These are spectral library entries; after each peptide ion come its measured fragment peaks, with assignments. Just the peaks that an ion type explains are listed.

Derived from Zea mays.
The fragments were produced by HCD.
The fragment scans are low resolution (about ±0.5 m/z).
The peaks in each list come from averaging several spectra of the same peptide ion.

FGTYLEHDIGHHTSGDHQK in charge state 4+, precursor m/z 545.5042
120.22 / 100.0 [F immonium]
129.21 / 31.3 [y1-H2O+]
136.11 / 37.0 [Y immonium]
147.15 / 21.7 [y1+]
177.14 / 13.8 [a2+]
205.17 / 16.0 [b2+]
257.19 / 8.2 [y2-H2O+]
258.16 / 15.9 [y2-NH3+]
275.18 / 9.4 [y2+]
412.32 / 18.4 [y3+]
455.39 / 12.0 [y8++]
524.03 / 7.9 [y9++]
552.40 / 7.0 [y10++]
666.45 / 32.1 [y12++]
671.32 / 19.0 [y6+]
735.08 / 21.9 [y13++]
772.48 / 26.5 [y7+]
773.52 / 14.1 [y7+ isotope]
799.57 / 15.0 [y14++]
909.46 / 10.1 [y8+]
Chance of being right: 99%

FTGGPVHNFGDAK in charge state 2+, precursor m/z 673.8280
129.10 / 72.6 [y1-H2O+]
147.04 / 58.2 [y1+]
200.11 / 24.8 [y2-H2O+]
218.15 / 100.0 [y2+]
221.09 / 56.5 [a2+]
231.12 / 10.8 [b2-H2O+]
249.10 / 17.8 [b2+]
288.05 / 19.6 [b3-H2O+]
333.09 / 10.7 [y3+]
390.08 / 15.8 [y4+]
492.89 / 28.2 [y9++]
521.24 / 23.0 [y10++]
537.10 / 18.0 [y5+]
549.82 / 63.7 [y11++]
559.28 / 28.6 [b6+]
651.26 / 44.2 [y6+]
652.23 / 21.5 [y6+ isotope]
696.21 / 17.1 [b7+]
697.22 / 9.6 [b7+ isotope]
788.27 / 54.5 [y7+]
789.32 / 30.1 [y7+ isotope]
810.34 / 11.2 [b8+]
984.36 / 22.8 [y9+]
985.49 / 14.5 [y9+ isotope]
1098.49 / 39.8 [y11+]
1129.41 / 32.9 [b11+]
1130.38 / 23.4 [b11+ isotope]
1200.53 / 17.7 [b12+]
Chance of being right: 99%